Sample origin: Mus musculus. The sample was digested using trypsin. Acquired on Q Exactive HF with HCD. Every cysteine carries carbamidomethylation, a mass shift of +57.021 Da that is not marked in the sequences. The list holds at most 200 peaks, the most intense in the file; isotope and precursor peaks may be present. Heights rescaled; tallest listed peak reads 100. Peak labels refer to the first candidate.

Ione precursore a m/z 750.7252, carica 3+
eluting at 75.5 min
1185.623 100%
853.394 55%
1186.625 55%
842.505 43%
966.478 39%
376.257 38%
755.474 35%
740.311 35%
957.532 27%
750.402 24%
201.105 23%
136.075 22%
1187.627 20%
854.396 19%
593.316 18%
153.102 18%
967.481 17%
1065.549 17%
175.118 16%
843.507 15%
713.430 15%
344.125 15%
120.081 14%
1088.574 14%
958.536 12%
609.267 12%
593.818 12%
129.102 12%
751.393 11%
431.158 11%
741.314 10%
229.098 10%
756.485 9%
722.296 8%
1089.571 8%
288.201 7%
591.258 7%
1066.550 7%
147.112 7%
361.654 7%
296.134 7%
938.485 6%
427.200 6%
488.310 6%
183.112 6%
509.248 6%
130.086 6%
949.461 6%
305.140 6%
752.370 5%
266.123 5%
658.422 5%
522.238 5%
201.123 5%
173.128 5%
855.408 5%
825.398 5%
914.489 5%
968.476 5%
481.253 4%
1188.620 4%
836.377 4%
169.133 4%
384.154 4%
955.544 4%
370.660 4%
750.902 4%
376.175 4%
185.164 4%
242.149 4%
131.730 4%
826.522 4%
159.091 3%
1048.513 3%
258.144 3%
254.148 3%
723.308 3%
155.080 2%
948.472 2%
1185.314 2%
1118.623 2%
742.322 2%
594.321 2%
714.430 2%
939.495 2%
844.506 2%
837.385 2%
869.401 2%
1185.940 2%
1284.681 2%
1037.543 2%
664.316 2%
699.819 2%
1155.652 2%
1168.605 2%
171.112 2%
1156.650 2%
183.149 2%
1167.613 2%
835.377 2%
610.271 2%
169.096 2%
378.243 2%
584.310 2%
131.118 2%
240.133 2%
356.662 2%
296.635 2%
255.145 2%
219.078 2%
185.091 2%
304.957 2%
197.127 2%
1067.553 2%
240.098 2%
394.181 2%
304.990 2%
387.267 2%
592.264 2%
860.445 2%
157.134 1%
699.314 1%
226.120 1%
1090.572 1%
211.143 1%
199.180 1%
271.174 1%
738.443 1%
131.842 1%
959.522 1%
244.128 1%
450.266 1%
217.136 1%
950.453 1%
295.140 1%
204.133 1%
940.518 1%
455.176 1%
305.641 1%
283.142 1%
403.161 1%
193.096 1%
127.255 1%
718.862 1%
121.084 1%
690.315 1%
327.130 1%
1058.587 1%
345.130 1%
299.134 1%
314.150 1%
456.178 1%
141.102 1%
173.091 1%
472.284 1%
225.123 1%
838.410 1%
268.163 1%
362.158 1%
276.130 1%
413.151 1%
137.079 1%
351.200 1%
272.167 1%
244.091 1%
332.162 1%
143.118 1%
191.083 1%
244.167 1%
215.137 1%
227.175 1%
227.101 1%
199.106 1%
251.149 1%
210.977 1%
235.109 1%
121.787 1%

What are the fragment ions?
ion	m/z
y1 +R	175.118
y2 +I	288.201
y3 +V	387.267
y6 +GIT	658.422
y7 +P	755.474
y7^2	378.243
y8 +S	842.505
y9 +D	957.532
y10 +M	1088.574
y11 +P	1185.623
y11^2	593.316
y12 +V	1284.681
b2 +HQ	266.123
b3 +Q	394.181
b4 +Q	522.238
b5 +S	609.267
b5^2	305.140
b6 +M	740.311
b6^2	370.660
b7 +L	853.394
b7^2	427.200
b8 +L	966.478
b9 +V	1065.549
y2-NH3	271.174
y7-NH3	738.443
y11-H2O	1167.613
y11-NH3	1168.605
y11-H2O^2	584.310
b3-H2O	376.175
b5-H2O	591.258
b5-H2O^2	296.134
b6-H2O	722.296
b6-H2O^2	361.654
b7-H2O	835.377
b8-H2O	948.472
b8-NH3	949.461
b9-NH3	1048.513
a7	825.398
a8	938.485
internal GI-CO	143.118
internal PG	155.080
internal VP-CO	169.133
internal GI	171.112
internal TV-CO	173.128
internal TV-H2O	183.112
internal SP	185.091
internal SM-CO	191.083
internal VP	197.127
internal LL-CO	199.180
internal PM-CO	201.105
internal TV	201.123
internal IT	215.137
internal SM	219.078
internal LL	227.175
internal PM	229.098
internal PGI	268.163
internal SML-H2O	314.150
internal SML	332.162
internal PMD	344.125
internal PMDS	431.158
b5-H2O^2 isotope	296.635
b5^2 isotope	305.641
internal PMD isotope	345.130
b6-H2O^2 isotope	362.158
b5-H2O isotope	592.264
y11^2 isotope	593.818
y11^2 2nd isotope	594.321
b5 isotope	610.271
b6 isotope	741.314
b6 2nd isotope	742.322
y8 isotope	843.507
y8 2nd isotope	844.506
b7 isotope	854.396
a8 isotope	939.495
y9 isotope	958.536
b8 isotope	967.481
b8 2nd isotope	968.476
b9 isotope	1066.550
b9 2nd isotope	1067.553
y10 isotope	1089.571
y10 2nd isotope	1090.572
y11 isotope	1186.625
y11 2nd isotope	1187.627

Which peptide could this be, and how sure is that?
HQQQSMLLVPMDSPGITVIR - 0.99

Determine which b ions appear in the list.
b2, b3, b4, b5, b6, b7, b8 and b9.